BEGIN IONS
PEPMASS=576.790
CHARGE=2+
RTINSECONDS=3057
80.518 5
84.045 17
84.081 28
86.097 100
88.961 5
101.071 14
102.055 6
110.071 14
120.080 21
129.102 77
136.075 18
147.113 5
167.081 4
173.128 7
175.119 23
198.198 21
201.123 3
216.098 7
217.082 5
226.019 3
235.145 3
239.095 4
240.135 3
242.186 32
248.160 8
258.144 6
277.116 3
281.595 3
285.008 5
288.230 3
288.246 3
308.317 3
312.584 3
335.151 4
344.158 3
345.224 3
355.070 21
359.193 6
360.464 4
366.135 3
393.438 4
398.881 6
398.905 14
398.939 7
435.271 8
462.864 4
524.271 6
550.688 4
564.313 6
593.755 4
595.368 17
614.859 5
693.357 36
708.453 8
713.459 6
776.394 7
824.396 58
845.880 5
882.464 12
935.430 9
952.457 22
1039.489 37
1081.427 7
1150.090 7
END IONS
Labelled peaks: 175.119 is y1, 435.271 is y3, 564.313 is y4, 693.357 is y5, 824.396 is y6, 952.457 is y7, 1039.489 is y8, 201.123 is b2, 935.430 is y7-NH3, 173.128 is a2, 216.098 is internal SQ, 277.116 is internal EF, 84.045 is immonium E-H2O, 86.097 is immonium L/I, 101.071 is immonium Q, 102.055 is immonium E, 120.080 is immonium F
Leading candidate: LSQMEEFIR
How sure: 0.99
Matched intensity: 47%; Bonds covered: 7 of 8; Protein match: Tegument antigen (A12, P14202); Taxon: Schistosoma mansoni; Residues whose order the peaks leave open: F7-I8

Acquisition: The biological material was derived from Schistosoma mansoni. Conditions of this sample: material: esophageal fragment of adult worm; time: adult, 45 days after mouse infection. enzyme=trypsin. Mass spectrometer used: Q Exactive HF.